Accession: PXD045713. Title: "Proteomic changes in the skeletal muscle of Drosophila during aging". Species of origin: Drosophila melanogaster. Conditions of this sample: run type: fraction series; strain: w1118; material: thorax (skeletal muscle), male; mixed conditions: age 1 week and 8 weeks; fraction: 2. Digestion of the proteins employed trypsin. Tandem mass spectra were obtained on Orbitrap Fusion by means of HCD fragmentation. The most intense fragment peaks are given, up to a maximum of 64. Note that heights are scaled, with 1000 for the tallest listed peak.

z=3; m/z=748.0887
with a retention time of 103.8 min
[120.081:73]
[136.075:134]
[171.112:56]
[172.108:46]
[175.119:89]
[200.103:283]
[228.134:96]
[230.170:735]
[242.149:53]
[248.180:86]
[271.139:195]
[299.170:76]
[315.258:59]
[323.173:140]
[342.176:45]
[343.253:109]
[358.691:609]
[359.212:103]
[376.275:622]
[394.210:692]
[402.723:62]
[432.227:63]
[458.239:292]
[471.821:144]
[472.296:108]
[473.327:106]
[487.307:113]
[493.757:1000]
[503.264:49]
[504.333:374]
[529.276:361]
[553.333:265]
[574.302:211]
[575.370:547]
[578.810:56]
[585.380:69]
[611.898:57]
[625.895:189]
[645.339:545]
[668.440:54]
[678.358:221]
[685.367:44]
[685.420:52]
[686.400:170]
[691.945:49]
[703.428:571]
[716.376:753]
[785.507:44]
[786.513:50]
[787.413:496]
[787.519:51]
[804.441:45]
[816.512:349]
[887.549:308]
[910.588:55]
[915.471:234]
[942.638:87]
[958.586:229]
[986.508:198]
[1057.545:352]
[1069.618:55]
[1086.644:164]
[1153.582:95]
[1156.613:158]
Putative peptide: [TMT6plex]-SDAAAAAQAAVQAAIQAQK[TMT6plex]
ID confidence: 99%
Modifications: a TMT 6/10/11-plex tag on the N-terminus and a TMT 6/10/11-plex tag on K19 | Chemical formula: C90[13C]8H166N26[15N]2O31 | Matched intensity: 59% | Backbone bonds with an ion: 17 of 18 | Protein: Thin, isoform C (tn, B7YZK8) | Position in protein: 466-484 | Taxon: Drosophila melanogaster | Observed mass: 2241.244 Da
Assigned peaks:
376.28 y(1)
504.33 y(2)
575.37 y(3)
703.43 y(4)
816.51 y(5)
887.55 y(6)
958.59 y(7)
1086.64 y(8)
432.23 b(2)
503.26 b(3)
574.30 b(4)
645.34 b(5)
716.38 b(6)
787.41 b(7)
915.47 b(8)
986.51 b(9)
1057.55 b(10)
1156.61 b(11)
487.31 y(2)-NH3
685.42 y(4)-H2O
686.40 y(4)-NH3
1069.62 y(8)-NH3
171.11 internal AV
172.11 internal AQ-CO
200.10 internal AQ
228.13 internal VQ
242.15 internal IQ
271.14 internal AAQ
299.17 internal AVQ
342.18 internal AAAQ
230.17 whole tag